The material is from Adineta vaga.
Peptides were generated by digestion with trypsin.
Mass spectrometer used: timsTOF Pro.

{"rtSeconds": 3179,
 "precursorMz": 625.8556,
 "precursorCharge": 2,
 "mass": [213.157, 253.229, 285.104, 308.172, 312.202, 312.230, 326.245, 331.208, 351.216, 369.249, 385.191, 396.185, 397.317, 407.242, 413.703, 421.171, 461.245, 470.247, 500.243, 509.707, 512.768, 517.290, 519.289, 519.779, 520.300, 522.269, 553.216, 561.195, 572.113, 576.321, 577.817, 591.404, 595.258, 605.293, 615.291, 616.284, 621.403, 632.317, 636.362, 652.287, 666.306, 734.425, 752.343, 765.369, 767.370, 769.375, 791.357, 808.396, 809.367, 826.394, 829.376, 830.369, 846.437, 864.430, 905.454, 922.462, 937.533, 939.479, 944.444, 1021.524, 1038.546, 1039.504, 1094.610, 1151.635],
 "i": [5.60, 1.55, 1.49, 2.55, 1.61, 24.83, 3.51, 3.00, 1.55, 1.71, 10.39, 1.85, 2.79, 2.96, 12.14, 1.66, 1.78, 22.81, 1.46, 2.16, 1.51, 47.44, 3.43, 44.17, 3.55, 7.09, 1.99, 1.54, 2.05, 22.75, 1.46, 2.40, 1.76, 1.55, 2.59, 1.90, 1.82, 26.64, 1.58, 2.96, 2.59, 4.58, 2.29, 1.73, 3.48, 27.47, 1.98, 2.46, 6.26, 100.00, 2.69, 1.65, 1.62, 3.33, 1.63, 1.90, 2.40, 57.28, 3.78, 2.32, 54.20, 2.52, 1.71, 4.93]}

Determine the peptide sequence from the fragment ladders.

Neutral precursor mass: 1249.697 Da, from m/z 625.8556 at charge 2+.

Series: y; read from: C-terminus; start: water plus a proton (19.018):
y 331.208: +312.190 = perhaps R + R
y 517.290: +186.082 = W
y 632.317: +115.027 = D
y 769.375: +137.058 = H
y 826.394: +57.019 = G
y 939.479: +113.085 = L/I
y 1038.546: +99.067 = V
y 1151.635: +113.089 = L/I
The gap from the last y ion to the whole peptide (MH+) is 99.07, which corresponds to V

b series, N-terminal residue first, counted from a proton (1.007):
b2 213.157: +212.150 = perhaps L/I + V (order unknown)
b3 312.230: +99.073 = V
b 734.425: +422.195 = a gap (residues unknown)

Reading, N- to C-terminus: VLVLGHDW[gap 312.190] (unresolved stretches are given as masses). L = Leu or Ile.

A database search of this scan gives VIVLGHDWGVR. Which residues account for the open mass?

- GVR: calculated 312.191, observed 312.190
Calculated mass 1249.693 Da; observed 1249.697 Da.

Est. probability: 99%
Fragment assignments:
- b2, 213.157
- internal-LGH, 308.172
- b3, 312.230
- internal-IVL, 326.245
- y3, 331.208
- y6 2+, 385.191
- internal-VLGH, 407.242
- y7 2+, 413.703
- y8-H2O 2+, 461.245
- y8 2+, 470.247
- y4, 517.290
- y9 2+, 519.779
- y10 2+, 576.321
- y5-NH3, 615.291
- y5, 632.317
- b7, 734.425
- y6-NH3, 752.343
- y6, 769.375
- y7-H2O, 808.396
- y7-NH3, 809.367
- y7, 826.394
- y8-NH3, 922.462
- y8, 939.479
- y9-NH3, 1021.524
- y9, 1038.546
- y10, 1151.635